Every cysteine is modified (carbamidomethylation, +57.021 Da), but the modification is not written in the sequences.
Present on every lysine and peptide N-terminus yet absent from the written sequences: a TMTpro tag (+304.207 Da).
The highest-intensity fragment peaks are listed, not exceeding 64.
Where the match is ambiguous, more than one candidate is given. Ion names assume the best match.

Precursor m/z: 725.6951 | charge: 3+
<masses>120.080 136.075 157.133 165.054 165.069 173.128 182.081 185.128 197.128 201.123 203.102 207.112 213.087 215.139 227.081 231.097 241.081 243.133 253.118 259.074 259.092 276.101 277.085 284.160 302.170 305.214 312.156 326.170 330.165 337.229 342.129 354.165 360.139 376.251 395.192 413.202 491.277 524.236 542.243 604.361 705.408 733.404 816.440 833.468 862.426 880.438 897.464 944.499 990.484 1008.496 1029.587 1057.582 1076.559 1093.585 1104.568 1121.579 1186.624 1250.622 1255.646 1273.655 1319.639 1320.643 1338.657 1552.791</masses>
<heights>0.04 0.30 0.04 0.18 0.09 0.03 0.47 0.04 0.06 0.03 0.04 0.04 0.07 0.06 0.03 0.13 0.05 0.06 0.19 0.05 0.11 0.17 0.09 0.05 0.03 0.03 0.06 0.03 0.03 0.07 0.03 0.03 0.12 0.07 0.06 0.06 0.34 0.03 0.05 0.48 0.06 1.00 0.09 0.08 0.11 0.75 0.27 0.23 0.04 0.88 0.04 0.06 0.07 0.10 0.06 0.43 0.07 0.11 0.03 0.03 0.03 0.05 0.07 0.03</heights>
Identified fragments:
immonium Y: 136.075
internal LA-CO: 157.133
internal SL-CO: 173.128
y1: 182.081
internal LA: 185.128
internal LT-H2O: 197.128
internal SL: 201.123
internal TE-CO: 203.102
internal TE-H2O: 213.087
internal LT: 215.139
internal TE: 231.097
internal EE-H2O: 241.081
internal LE: 243.133
y2: 253.118
internal EM(+15.99)-H2O: 259.074
internal EE: 259.092
internal M(+15.99)Q: 276.101
internal EM(+15.99): 277.085
internal SLT-H2O: 284.160
internal SLT: 302.170
tag ion: 305.214
internal IES-H2O: 312.156
internal IES: 330.165
internal TEE-H2O: 342.129
internal TEE: 360.139
b1: 376.251
b2: 491.277
b3: 604.361
a4: 705.408
b4: 733.404
b5-CH4SO: 816.440
b5-H2O: 862.426
b5: 880.438
b6-CH4SO: 944.499
b6-H2O: 990.484
b6: 1008.496
b7-CH4SO: 1057.582
a7: 1093.585
b7: 1121.579
b8-CH4SO: 1186.624
b8: 1250.622
b9-CH4SO: 1273.655
b9-H2O: 1319.639
Proposed peptide: ADLEM(+15.99)QIESLTEELAY, probability 0.99
Mods: oxidation on M5 | Molecular formula: C88[13C]7H152N18[15N]2O35S | Mass error: +0.4 ppm | Intensity explained: 84% | Bond coverage: 10 of 15 | Precursor neutral mass: 2174.063 Da | Termini: one end was not made by the enzyme

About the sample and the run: The sample comes from Rattus norvegicus. Sample conditions: material: primary neurons. Enzyme used for proteolysis: trypsin. Instrument for these spectra: Orbitrap Exploris 480. Note that fragments of known charge are reported as if singly charged.